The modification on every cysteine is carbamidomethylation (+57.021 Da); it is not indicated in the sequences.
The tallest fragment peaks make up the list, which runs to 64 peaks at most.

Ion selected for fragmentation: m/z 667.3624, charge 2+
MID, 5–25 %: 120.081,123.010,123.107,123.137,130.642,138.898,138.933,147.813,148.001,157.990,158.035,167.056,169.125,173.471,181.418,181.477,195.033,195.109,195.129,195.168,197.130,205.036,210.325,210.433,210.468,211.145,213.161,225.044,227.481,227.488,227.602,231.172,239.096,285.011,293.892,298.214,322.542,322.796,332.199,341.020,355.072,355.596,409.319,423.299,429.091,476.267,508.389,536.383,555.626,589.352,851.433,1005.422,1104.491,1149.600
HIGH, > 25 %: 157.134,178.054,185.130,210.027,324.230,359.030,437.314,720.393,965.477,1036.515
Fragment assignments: 476.27 y4, 589.35 y5, 720.39 y6, 851.43 y7, 965.48 y8, 1036.52 y9, 1149.60 y10, 185.13 b2, 298.21 b3, 157.13 a2
First choice: ALLANMMIGIMR [0.99]
PTMs: none; Chemical formula: C57H104N16O14S3; Monoisotopic mass: 1332.7080 Da; Intensity explained: 21%; Backbone bonds with an ion: 7 of 11; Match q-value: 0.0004; Neutral mass: 1332.710 Da; Order not fixed by the main ion series: A1-L2, G9-R12

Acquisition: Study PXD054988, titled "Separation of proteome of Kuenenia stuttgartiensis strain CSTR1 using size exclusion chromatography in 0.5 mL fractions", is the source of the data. The sample is from Candidatus Kuenenia stuttgartensis. Sample details: run type: fraction series; strain: CSTR1; material: cell extract; extract: size exclusion fraction F4 (0.5 mL); fraction: F4. Digestion enzyme: trypsin. Note that the data were acquired on Orbitrap Fusion with HCD fragmentation.